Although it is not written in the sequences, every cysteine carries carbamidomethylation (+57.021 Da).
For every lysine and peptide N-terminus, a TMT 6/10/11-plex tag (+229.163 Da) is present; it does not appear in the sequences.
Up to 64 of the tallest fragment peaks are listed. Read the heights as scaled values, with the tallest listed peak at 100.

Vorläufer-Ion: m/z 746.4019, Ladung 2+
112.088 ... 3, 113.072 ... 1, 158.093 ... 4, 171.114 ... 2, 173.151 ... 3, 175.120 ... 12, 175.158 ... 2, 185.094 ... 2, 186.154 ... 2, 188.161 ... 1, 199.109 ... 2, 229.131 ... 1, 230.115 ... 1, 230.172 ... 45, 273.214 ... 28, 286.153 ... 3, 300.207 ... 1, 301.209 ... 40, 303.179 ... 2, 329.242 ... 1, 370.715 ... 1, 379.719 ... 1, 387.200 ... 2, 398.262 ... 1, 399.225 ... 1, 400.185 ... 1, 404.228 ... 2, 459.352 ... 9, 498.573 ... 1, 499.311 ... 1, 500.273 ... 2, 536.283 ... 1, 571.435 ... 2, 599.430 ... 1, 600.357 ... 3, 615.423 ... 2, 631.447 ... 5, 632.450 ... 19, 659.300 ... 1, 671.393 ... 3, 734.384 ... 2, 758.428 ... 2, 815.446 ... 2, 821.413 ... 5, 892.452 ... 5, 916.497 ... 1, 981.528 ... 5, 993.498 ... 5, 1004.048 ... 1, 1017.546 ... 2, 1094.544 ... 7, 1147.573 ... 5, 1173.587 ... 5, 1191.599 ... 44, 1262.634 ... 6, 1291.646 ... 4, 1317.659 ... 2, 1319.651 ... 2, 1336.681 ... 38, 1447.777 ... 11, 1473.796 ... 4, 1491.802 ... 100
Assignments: 175.120: y1, 303.179: y3, 404.228: y4, 734.384: y8, 821.413: y9, 892.452: y10, 993.498: y11, 1094.544: y12, 1191.599: y13, 301.209: b1, 398.262: b2, 499.311: b3, 600.357: b4, 671.393: b5, 758.428: b6, 815.446: b7, 916.497: b8, 1017.546: b9, 158.093: y1-NH3, 229.131: y2-NH3, 286.153: y3-NH3, 387.200: y4-NH3, 1173.587: y13-H2O, 273.214: a1, 1491.802: parent, 230.115: internal-ATG, 112.088: R-NH3 immonium, 230.172: whole tag
Interpretation: APTTASGTTATGAR
Certainty: almost certain
Mods: only the fixed ones
Calculated monoisotopic mass: 1490.7892 Da
Precursor mass error: +0.0 ppm
Explained intensity: 70%
Bond coverage: 12 of 13
Protein: Conserved hypothetical periplasmic protein (H16_B0584, Q0K3P3)
Precursor neutral mass: 1490.789 Da
Order taken from the database: G12-A13

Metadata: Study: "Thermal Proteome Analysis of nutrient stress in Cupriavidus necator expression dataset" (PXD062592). The biological source of the sample is Cupriavidus necator H16. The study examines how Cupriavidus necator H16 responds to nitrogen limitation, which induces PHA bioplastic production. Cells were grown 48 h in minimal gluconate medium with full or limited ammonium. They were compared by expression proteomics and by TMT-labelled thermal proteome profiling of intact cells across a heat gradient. Experimental condition: strain: H16; material: cells. Digestion: trypsin. Spectra were acquired on Q Exactive. The software merged each recognised isotope cluster into one peak at charge 1.